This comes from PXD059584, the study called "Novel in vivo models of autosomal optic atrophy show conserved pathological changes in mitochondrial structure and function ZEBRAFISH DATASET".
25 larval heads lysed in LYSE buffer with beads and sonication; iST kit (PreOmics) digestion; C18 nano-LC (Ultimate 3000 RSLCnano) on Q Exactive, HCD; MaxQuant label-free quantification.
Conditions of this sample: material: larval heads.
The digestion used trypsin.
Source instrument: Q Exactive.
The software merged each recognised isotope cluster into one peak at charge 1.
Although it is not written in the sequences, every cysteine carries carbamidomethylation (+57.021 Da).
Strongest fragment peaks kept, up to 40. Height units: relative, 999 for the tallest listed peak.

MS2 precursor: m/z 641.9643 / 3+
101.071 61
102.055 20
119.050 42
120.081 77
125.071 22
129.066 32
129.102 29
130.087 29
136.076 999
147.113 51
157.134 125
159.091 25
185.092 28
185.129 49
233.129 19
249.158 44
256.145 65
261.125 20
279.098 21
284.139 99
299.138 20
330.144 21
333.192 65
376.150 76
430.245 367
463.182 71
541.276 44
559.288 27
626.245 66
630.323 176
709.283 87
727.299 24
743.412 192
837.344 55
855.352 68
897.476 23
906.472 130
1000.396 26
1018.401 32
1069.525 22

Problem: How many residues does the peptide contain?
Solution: 15 residues long.

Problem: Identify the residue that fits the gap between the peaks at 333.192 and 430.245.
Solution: They sit 97.053 apart, and that matches proline (P) (residue mass 97.053).

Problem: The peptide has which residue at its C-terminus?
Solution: Lysine, written K.

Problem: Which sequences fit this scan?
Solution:
1. SPYDYTQYYLAEPWK (99%)

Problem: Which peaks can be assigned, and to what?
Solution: 101.071 (Q immonium), 102.055 (E immonium), 129.102 (y1-H2O), 130.087 (y1-NH3), 136.076 (Y immonium), 147.113 (y1), 157.134 (internal-LA-CO), 159.091 (W immonium), 185.092 (b2), 185.129 (internal-LA), 233.129 (internal-PY-CO), 256.145 (internal-PW-CO), 261.125 (internal-PY), 279.098 (internal-YD), 284.139 (internal-PW), 330.144 (b3-H2O), 333.192 (y2), 376.150 (internal-PYD), 430.245 (y3), 463.182 (b4), 541.276 (y4-H2O), 559.288 (y4), 626.245 (b5), 630.323 (y5), 709.283 (b6-H2O), 727.299 (b6), 743.412 (y6), 837.344 (b7-H2O), 855.352 (b7), 906.472 (y7), 1000.396 (b8-H2O), 1069.525 (y8)

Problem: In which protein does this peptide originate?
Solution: Green-sensitive opsin-1 (opn1mw1, Q9W6A5), residues 22 to 36.

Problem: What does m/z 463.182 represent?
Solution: The ion b4 accounts for m/z 463.182: the first 4 residues (SPYD), charge 1+.

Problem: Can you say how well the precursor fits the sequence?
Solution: The calculated m/z is 641.9648, so the error is -0.8 ppm.

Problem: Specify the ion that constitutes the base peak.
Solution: m/z 136.076 is assigned as Y immonium, that is, the immonium ion of tyrosine.